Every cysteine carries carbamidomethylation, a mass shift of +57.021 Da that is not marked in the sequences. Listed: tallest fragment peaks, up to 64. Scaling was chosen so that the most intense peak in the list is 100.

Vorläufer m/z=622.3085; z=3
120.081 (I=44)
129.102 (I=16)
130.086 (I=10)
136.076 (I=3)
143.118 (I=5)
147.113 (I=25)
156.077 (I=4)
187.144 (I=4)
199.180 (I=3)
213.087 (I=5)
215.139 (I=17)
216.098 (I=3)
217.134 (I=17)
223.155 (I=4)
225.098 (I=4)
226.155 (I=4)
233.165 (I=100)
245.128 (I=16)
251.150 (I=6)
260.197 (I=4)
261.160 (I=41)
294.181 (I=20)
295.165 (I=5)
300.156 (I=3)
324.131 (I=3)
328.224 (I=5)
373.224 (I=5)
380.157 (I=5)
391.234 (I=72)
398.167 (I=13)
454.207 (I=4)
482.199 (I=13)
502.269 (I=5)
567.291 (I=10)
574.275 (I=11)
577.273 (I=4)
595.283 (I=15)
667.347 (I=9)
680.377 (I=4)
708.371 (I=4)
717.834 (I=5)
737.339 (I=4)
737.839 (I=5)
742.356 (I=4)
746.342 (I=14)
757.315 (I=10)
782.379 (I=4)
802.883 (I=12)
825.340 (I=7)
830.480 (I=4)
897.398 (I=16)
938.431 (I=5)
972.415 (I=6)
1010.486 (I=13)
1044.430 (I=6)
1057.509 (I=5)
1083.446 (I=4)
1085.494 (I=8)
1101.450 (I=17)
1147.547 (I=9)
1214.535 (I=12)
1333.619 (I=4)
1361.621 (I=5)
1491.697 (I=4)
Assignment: IFIGTGEHIDDFEPFK - firm, 99%
Elemental formula: C88H125N19O26
Precursor mass error: -0.3 ppm
Intensity explained: 68%
Bond coverage: 12 of 15
Neutral mass: 1863.904 Da
Order not shown by the fragments: I1-F2, G6-E7, F12-E13
What each peak is: 147.11 y1, 294.18 y2, 391.23 y3, 667.35 y5, 782.38 y6, 897.40 y7, 1010.49 y8, 1147.55 y9, 574.28 y9²⁺, 1333.62 y11, 717.83 y12²⁺, 746.34 y13²⁺, 802.88 y14²⁺, 261.16 b2, 737.84 b13²⁺, 129.10 y1-H2O, 130.09 y1-NH3, 373.22 y3-H2O, 502.27 y4-H2O, 737.34 y13-H2O²⁺, 233.17 a2, 216.10 int GTG, 217.13 int PF-CO, 223.16 int HI-CO, 245.13 int PF, 251.15 int HI, 324.13 int GEH, 120.08 imm(F)

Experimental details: The sample analysed here came from Homo sapiens. Recorded for this sample: clinical group: histologically normal; time: adult; material: monocytes; extract: basic reversed-phase peptide fractionation; method: basic reversed-phase fractionation, LTQ Orbitrap Elite; fraction: 22. Fragmentation mode: HCD.